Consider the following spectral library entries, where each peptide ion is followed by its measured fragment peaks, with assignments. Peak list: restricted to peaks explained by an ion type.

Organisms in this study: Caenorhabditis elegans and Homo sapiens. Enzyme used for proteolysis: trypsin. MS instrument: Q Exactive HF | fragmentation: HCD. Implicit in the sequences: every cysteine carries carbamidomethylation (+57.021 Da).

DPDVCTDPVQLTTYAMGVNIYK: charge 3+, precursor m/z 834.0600
185.091 54 a2
213.087 36 b2
310.175 78 y2
325.185 67 internal PVQ
328.113 100 b3
399.185 42 a4
427.181 68 b4
537.302 43 y4
693.391 73 y6
785.278 34 b7-H2O
803.287 91 b7
824.437 66 y7
895.463 64 y8
999.411 80 b9
1078.510 49 y19-NH3^2
1127.464 48 b10
Match probability: 0.99

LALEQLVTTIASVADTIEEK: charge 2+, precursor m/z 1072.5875
185.128 47 b2
242.149 42 internal QL
243.133 33 internal LE
258.109 27 internal EQ
258.142 25 y2-H2O
298.211 27 b3
314.170 23 internal ALE
341.219 21 internal QLV
353.180 18 internal LEQ-H2O
371.192 41 internal LEQ
405.196 36 y3
427.252 26 b4
518.283 28 y4
555.313 45 b5
601.319 17 y5-H2O
619.328 59 y5
668.394 33 b6
734.359 34 y6
767.457 32 b7
805.397 36 y7
904.470 21 y8
991.492 58 y9
1062.524 95 y10
1175.618 47 y11
1276.655 46 y12
1377.714 100 y13
1476.777 62 y14
1589.860 34 y15
Match probability: 0.99